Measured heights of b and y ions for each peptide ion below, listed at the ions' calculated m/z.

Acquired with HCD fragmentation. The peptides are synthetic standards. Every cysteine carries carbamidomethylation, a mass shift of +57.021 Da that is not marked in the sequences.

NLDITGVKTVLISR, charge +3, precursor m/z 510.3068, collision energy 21
BEGIN PEAKS
peak 228.134 15 "b2"
peak 244.663 2 "y4^2"
peak 343.161 2 "b3"
peak 375.235 4 "y3"
peak 408.769 1 "y7^2"
peak 456.245 1 "b4"
peak 486.814 4 "y9^2"
peak 488.319 8 "y4"
peak 537.338 12 "y10^2"
peak 587.388 1 "y5"
peak 593.880 11 "y11^2"
peak 651.393 100 "y12^2"
peak 688.435 3 "y6"
peak 707.935 8 "y13^2"
END PEAKS

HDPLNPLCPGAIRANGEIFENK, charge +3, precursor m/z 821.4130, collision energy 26
BEGIN PEAKS
peak 147.113 4 "y1"
peak 253.093 82 "b2"
peak 261.156 7 "y2"
peak 577.273 14 "b5"
peak 758.399 4 "y14^2"
peak 906.944 4 "b17^2"
peak 943.483 39 "y17^2"
peak 963.486 7 "b18^2"
peak 1000.505 18 "y18^2"
peak 1037.020 4 "b19^2"
peak 1101.542 18 "b20^2"
peak 1105.573 100 "y20^2"
peak 1163.086 7 "y21^2"
peak 1515.791 4 "y14"
END PEAKS

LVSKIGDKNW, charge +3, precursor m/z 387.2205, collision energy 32
BEGIN PEAKS
peak 205.097 38 "y1"
peak 213.160 20 "b2"
peak 319.140 32 "y2"
peak 357.213 2 "b7^2"
peak 428.287 26 "b4"
peak 430.735 41 "y7^2"
peak 447.235 26 "y3"
peak 474.251 53 "y8^2"
peak 523.785 20 "y9^2"
peak 562.262 13 "y4"
peak 619.283 100 "y5"
peak 732.367 84 "y6"
peak 860.462 18 "y7"
peak 947.495 15 "y8"
END PEAKS

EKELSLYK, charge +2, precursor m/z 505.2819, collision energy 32
BEGIN PEAKS
peak 147.113 65 "y1"
peak 258.145 8 "b2"
peak 310.176 100 "y2"
peak 387.187 15 "b3"
peak 423.260 24 "y3"
peak 440.761 24 "y7^2"
peak 500.271 3 "b4"
peak 510.292 61 "y4"
peak 587.304 1 "b5"
peak 623.376 45 "y5"
peak 700.388 3 "b6"
peak 752.419 83 "y6"
peak 863.451 4 "b7"
peak 880.514 3 "y7"
END PEAKS

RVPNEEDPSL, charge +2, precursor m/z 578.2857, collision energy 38
BEGIN PEAKS
peak 132.102 9 "y1"
peak 219.134 11 "y2"
peak 256.177 18 "b2"
peak 316.187 21 "y3"
peak 431.214 1 "y4"
peak 467.272 10 "b4"
peak 596.315 17 "b5"
peak 725.358 18 "b6"
peak 840.385 100 "b7"
peak 1024.469 4 "b9"
END PEAKS

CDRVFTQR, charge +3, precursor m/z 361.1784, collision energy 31
BEGIN PEAKS
peak 175.119 40 "y1"
peak 202.616 2 "y3^2"
peak 216.587 12 "b3^2"
peak 266.121 3 "b4^2"
peak 276.065 2 "b2"
peak 303.178 35 "y2"
peak 403.735 34 "y6^2"
peak 404.225 100 "y3"
peak 432.166 45 "b3"
peak 461.249 62 "y7^2"
peak 531.234 23 "b4"
peak 551.294 36 "y4"
peak 650.362 6 "y5"
peak 678.303 5 "b5"
END PEAKS

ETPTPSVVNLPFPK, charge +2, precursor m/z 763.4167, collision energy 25
BEGIN PEAKS
peak 231.098 8 "b2"
peak 244.166 9 "y2"
peak 429.198 8 "b4"
peak 488.287 12 "y4"
peak 549.321 100 "y10^2"
peak 599.845 6 "y11^2"
peak 601.371 3 "y5"
peak 648.372 97 "y12^2"
peak 698.895 6 "y13^2"
peak 715.414 8 "y6"
peak 814.482 18 "y7"
peak 913.551 6 "y8"
peak 1000.583 6 "y9"
peak 1097.635 72 "y10"
peak 1198.683 5 "y11"
peak 1295.736 13 "y12"
END PEAKS

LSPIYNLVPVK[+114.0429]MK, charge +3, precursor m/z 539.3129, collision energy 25
BEGIN PEAKS
peak 147.113 1 "y1"
peak 201.123 12 "b2"
peak 358.710 29 "y5^2"
peak 408.244 1 "y6^2"
peak 520.291 4 "y3"
peak 574.324 1 "b5"
peak 603.339 2 "y9^2"
peak 619.360 2 "y4"
peak 688.366 17 "b6"
peak 708.408 16 "y11^2"
peak 716.412 100 "y5"
peak 751.924 2 "y12^2"
peak 801.451 26 "b7"
peak 815.481 3 "y6"
peak 900.519 3 "b8"
peak 1205.671 1 "y9"
END PEAKS

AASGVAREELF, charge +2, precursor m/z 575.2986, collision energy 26
BEGIN PEAKS
peak 143.081 45 "b2"
peak 166.086 100 "y1"
peak 230.114 21 "b3"
peak 279.170 37 "y2"
peak 287.135 11 "b4"
peak 386.203 24 "b5"
peak 432.235 3 "y7^2"
peak 436.217 29 "b9^2"
peak 457.241 14 "b6"
peak 460.745 2 "y8^2"
peak 492.759 27 "b10^2"
peak 504.261 46 "y9^2"
peak 539.780 6 "y10^2"
peak 613.342 8 "b7"
peak 693.357 20 "y5"
peak 742.384 9 "b8"
peak 764.394 81 "y6"
peak 863.462 15 "y7"
peak 871.427 79 "b9"
peak 920.484 33 "y8"
peak 984.511 66 "b10"
peak 1007.516 69 "y9"
peak 1078.553 3 "y10"
END PEAKS

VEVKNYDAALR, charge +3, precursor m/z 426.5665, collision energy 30
BEGIN PEAKS
peak 175.119 14 "y1"
peak 229.118 100 "b2"
peak 288.203 7 "y2"
peak 328.187 7 "b3"
peak 359.240 9 "y3"
peak 430.277 13 "y4"
peak 475.756 81 "y8^2"
peak 525.291 59 "y9^2"
peak 545.304 14 "y5"
peak 589.812 40 "y10^2"
peak 708.367 12 "y6"
peak 822.410 8 "y7"
peak 950.505 83 "y8"
END PEAKS

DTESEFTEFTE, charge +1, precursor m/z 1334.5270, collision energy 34
BEGIN PEAKS
peak 148.060 7 "y1"
peak 217.082 100 "b2"
peak 346.124 82 "b3"
peak 396.177 18 "y3"
peak 433.157 39 "b4"
peak 562.199 51 "b5"
peak 709.268 29 "b6"
peak 773.335 3 "y6"
peak 810.315 22 "b7"
peak 939.358 12 "b8"
END PEAKS

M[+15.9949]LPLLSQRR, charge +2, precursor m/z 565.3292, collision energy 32
BEGIN PEAKS
peak 175.119 42 "y1"
peak 261.127 11 "b2"
peak 435.269 100 "y7^2"
peak 491.811 11 "y8^2"
peak 546.311 5 "y4"
peak 869.532 26 "y7"
END PEAKS